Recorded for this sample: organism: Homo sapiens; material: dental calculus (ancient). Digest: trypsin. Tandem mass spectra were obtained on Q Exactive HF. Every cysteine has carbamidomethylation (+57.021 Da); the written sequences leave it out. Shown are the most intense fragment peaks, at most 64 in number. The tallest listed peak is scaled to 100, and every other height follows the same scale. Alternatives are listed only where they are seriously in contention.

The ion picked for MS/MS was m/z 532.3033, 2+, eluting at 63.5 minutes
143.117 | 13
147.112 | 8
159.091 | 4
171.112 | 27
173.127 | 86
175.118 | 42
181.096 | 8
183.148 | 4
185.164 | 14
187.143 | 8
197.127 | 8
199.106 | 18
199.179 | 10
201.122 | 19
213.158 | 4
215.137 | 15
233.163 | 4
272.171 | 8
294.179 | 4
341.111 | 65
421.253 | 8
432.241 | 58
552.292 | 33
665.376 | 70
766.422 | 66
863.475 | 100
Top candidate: SIPTIMVFR
Est. probability: 50%
Alternative assignments: SIPTLMVFR, probability 50%
The sequence fits with Ile and with Leu.
Measured neutral mass: 1062.592 Da
Annotated peaks for the leading candidate:
mz,ion
171.11,internal PT-28
173.13,a2
175.12,y1
181.10,internal PT-18
187.14,internal TI-28
197.13,internal TI-18
199.11,internal PT
201.12,b2
215.14,internal TI
421.25,y3
432.24,y7(2+)
552.29,y4
665.38,y5
766.42,y6
863.48,y7